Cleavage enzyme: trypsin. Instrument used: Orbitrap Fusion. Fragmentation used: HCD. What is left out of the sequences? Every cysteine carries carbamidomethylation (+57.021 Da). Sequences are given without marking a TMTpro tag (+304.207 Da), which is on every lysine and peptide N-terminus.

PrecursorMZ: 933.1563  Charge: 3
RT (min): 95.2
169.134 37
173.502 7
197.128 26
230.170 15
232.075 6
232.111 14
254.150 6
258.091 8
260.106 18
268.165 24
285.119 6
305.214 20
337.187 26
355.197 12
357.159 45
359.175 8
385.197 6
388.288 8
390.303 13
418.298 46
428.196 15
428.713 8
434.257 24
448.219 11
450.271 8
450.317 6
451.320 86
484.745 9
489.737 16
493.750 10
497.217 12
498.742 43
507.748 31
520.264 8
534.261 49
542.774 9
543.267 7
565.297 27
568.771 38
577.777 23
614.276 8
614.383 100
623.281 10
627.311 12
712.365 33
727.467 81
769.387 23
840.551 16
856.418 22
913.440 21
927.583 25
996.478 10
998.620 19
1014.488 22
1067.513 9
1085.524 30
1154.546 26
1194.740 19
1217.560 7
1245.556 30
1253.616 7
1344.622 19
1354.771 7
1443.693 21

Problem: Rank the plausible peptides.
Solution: EMFGSGTACVVCPVASILYK 0.99

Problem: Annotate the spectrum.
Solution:
169.134 → int PV-CO
197.128 → int PV
232.075 → int AC
232.111 → int CV-CO
258.091 → int CP
260.106 → int CV
268.165 → int PVA
305.214 → whole tag
355.197 → int PVAS
357.159 → int VCP
359.175 → int CVV
428.196 → int CPVA
434.257 → b1
451.320 → y1
565.297 → b2
614.383 → y2
712.365 → b3
727.467 → y3
769.387 → b4
840.551 → y4
856.418 → b5
913.440 → b6
927.583 → y5
996.478 → b7-H2O
998.620 → y6
1014.488 → b7
1067.513 → b8-H2O
1085.524 → b8
1194.740 → y8
1217.560 → a9
1245.556 → b9
1344.622 → b10
1354.771 → y9
1443.693 → b11

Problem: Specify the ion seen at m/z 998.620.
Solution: The ion y6 gives the peak at m/z 998.620; it corresponds to the last 6 residues (ASILYK), charge 1+.

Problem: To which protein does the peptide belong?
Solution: Branched-chain-amino-acid aminotransferase, cytosolic (Bcat1, P54690), residues 352 to 371 (other genes whose proteins hold it: 1).

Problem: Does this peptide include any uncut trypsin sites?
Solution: Zero.

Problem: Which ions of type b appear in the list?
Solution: b1, b2, b3, b4, b5, b6, b7, b8, b9, b10 and b11.